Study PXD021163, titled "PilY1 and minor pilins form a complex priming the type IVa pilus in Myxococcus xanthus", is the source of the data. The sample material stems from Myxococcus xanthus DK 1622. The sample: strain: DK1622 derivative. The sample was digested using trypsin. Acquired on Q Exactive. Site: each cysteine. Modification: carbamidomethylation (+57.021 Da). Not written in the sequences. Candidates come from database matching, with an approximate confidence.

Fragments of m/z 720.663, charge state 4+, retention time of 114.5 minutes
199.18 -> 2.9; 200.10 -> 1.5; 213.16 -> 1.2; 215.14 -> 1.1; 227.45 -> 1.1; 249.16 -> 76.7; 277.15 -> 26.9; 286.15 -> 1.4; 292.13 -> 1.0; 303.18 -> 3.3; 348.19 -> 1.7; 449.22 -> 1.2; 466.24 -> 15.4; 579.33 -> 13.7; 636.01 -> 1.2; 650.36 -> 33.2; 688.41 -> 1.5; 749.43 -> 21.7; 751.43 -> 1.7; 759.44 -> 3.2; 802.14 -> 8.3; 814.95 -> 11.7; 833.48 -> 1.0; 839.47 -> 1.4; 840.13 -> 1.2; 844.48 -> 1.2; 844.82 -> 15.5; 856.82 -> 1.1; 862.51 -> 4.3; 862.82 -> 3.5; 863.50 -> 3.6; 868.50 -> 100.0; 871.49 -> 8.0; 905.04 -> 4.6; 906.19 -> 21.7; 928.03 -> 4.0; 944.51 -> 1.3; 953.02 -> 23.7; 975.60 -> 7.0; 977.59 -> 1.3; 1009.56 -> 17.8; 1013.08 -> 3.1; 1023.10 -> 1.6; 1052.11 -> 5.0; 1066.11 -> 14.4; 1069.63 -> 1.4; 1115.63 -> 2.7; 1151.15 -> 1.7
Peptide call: YLAQQDVPRPPRLALADLLVALYQR 99%
Modified residues: none
Chemical formula: C132H215N37O35
Calculated monoisotopic mass: 2878.6181 Da
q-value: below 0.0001
Protein match: Uncharacterized protein (MXAN_0144, Q1DFZ6)
Protein positions: 81-105
Neutral mass: 2878.623 Da
Order not shown by the fragments: D6-R9, P10-D17, Q24-R25
Peak labels: 200.10 (AQ internal), 213.16 (LV internal), 249.16 (a2), 277.15 (b2), 286.15 (y2-NH3), 292.13 (YQ internal), 303.18 (y2), 348.19 (b3), 449.22 (y3-NH3), 466.24 (y3), 579.33 (y4), 650.36 (y5), 749.43 (y6), 759.44 (y20^3+), 802.14 (y21^3+), 844.82 (y22^3+), 862.51 (y7), 868.50 (y23^3+), 905.04 (y16^2+), 906.19 (y24^3+), 944.51 (b17-NH3^2+), 953.02 (b17^2+), 975.60 (y8), 1009.56 (b18^2+), 1023.10 (y18-NH3^2+), 1066.11 (b19^2+), 1115.63 (b20^2+), 1151.15 (b21^2+)